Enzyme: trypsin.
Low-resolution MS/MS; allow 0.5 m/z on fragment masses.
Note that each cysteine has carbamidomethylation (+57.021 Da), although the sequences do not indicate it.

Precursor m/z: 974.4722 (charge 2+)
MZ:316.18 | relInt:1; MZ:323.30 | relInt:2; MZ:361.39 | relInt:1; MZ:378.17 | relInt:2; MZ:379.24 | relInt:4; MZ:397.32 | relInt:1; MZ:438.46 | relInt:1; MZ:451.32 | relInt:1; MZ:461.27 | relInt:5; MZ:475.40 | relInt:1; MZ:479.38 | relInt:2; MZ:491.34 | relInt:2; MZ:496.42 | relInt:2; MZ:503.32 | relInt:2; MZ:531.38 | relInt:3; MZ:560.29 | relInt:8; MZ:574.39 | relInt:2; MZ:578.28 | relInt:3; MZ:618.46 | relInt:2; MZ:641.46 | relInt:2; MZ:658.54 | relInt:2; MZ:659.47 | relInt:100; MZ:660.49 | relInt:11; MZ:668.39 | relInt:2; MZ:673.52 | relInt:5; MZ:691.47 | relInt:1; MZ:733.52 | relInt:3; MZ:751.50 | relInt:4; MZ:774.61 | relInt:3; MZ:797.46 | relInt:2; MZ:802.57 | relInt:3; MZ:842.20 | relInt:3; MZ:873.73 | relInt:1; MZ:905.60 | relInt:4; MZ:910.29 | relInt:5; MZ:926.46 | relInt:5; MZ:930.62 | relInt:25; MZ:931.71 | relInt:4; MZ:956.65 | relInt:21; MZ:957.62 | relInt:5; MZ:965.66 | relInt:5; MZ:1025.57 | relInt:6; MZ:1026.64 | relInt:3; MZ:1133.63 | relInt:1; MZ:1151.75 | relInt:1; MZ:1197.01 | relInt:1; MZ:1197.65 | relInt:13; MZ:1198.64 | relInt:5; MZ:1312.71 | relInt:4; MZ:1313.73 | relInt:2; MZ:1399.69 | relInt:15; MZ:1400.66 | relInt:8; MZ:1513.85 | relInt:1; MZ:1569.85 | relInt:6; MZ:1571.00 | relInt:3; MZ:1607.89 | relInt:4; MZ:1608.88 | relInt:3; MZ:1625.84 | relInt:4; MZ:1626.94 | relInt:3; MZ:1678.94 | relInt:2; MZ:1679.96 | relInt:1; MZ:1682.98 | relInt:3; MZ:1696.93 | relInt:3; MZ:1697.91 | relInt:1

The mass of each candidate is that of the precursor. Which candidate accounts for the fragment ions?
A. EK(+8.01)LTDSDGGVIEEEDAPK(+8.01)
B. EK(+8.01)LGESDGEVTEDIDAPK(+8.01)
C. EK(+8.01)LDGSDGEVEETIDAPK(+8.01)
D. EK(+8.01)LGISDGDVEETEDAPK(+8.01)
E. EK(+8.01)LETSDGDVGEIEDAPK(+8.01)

D

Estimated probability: 99%
Peak annotations: 323.30 = y3; 379.24 = b3; 531.38 = b5-H2O; 618.46 = b6-H2O; 668.39 = y6; 733.52 = b7-H2O; 751.50 = b7; 797.46 = y7; 842.20 = y16 2+; 905.60 = b9-H2O; 926.46 = y8; 965.66 = precursor-H2O 2+; 1025.57 = y9; 1026.64 = y9 13C; 1133.63 = b11-H2O; 1197.65 = y11; 1198.64 = y11 13C; 1312.71 = y12; 1313.73 = y12 13C; 1399.69 = y13; 1400.66 = y13 13C; 1569.85 = y15; 1571.00 = y15 13C; 1607.89 = b15-H2O; 1625.84 = b15; 1626.94 = b15 13C; 1678.94 = b16-H2O; 1682.98 = y16; 1696.93 = b16; 1697.91 = b16 13C